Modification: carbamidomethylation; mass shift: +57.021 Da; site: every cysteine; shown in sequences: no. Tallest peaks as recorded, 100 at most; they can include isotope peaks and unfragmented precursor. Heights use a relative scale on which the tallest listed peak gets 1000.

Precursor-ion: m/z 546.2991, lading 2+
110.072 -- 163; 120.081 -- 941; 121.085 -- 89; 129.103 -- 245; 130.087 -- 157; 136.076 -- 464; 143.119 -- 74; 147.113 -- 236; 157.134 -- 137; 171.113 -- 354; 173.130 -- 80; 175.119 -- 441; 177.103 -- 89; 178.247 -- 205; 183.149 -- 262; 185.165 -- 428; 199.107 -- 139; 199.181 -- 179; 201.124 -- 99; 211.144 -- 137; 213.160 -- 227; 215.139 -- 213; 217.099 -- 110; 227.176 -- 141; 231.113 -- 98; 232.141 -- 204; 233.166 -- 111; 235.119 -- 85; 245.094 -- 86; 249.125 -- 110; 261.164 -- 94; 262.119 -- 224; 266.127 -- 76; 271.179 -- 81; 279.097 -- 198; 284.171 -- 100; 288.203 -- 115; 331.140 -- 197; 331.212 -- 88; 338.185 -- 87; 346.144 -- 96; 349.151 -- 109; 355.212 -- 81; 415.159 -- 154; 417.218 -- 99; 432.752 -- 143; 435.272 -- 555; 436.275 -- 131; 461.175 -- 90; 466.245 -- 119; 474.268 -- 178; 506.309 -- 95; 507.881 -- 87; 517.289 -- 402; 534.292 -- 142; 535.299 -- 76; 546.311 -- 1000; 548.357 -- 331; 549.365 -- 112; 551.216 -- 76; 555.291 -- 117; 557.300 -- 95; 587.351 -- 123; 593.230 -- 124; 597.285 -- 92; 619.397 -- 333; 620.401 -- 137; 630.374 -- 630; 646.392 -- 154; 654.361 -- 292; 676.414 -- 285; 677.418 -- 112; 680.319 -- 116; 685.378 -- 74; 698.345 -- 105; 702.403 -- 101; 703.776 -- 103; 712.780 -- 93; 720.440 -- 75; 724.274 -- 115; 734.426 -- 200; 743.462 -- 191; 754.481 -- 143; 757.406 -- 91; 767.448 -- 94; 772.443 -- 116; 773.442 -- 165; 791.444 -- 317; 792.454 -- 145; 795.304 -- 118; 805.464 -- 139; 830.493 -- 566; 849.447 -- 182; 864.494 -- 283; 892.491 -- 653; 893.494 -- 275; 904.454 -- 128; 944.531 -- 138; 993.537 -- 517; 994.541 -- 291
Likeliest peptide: FNSIIWVGR - very likely, 90%
Formula: C52H78N14O12
Theoretical neutral mass: 1090.5924 Da
Error: -8.0 ppm
Share of listed intensity explained: 22%
Bonds covered: 8 of 8
Assignments: 120.081 -> imm F; 630.374 -> y(5)+; 830.493 -> y(7)+; 175.119 -> y(1)+; 517.289 -> y(4)+; 262.119 -> b(2)+; 232.141 -> y(2)+; 331.140 -> b(3)-H2O+; 743.462 -> y(6)+; 944.531 -> y(8)+; 349.151 -> b(3)+; 121.085 -> imm F M+1; 331.212 -> y(3)+; 245.094 -> b(2)-NH3+

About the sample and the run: organism=Moorella thermoacetica ATCC 39073. The sample: strain: ATCC 39073. Digestion of the proteins employed trypsin. Spectra from Orbitrap Fusion Lumos, fragmentation method HCD.